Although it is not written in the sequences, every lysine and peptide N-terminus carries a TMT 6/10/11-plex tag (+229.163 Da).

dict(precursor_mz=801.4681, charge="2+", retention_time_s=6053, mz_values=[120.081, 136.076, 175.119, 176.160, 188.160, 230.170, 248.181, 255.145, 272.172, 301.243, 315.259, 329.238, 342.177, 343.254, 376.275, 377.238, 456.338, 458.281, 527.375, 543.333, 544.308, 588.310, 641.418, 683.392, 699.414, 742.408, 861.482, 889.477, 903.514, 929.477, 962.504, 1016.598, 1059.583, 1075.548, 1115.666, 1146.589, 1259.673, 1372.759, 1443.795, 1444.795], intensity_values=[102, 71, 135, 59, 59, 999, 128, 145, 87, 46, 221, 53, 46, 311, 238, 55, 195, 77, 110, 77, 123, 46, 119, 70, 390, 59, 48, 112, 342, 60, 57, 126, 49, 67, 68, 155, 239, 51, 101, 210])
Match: ILANFDLVQSPR
Probability: 99%
PTMs: only the fixed ones
Chemical formula: C70[13C]4H121N18[15N]O20
Backbone bonds with an ion: 9 of 11
Protein match: Probable cytochrome P450 6d2 (Cyp6d2, Q9W223)
Observed mass: 1600.922 Da
Peak labels: 175.119 (y1), 272.172 (y2), 699.414 (y6), 1075.548 (y9), 1146.589 (y10), 1259.673 (y11), 343.254 (b1), 456.338 (b2), 527.375 (b3), 641.418 (b4), 903.514 (b6), 1016.598 (b7), 1115.666 (b8), 255.145 (y2-NH3), 342.177 (y3-NH3), 315.259 (a1), 120.081 (imm F), 230.170 (intact tag)

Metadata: Sample organism: Drosophila melanogaster. The study asks how the skeletal muscle proteome of Drosophila changes with age, as part of work on the ubiquitin-conjugating enzyme UBE2D/eff in proteostasis. Thoraces from young (1-week) and old (8-week) male w1118 flies (5 biological replicates each) were TMT-labelled, pooled and fractionated, so every run holds all samples. Sample conditions: run type: fraction series; strain: w1118; material: thorax (skeletal muscle), male; mixed conditions: age 1 week and 8 weeks; fraction: 11. The digesting enzyme was trypsin. Note that the data were acquired on Orbitrap Fusion with HCD fragmentation.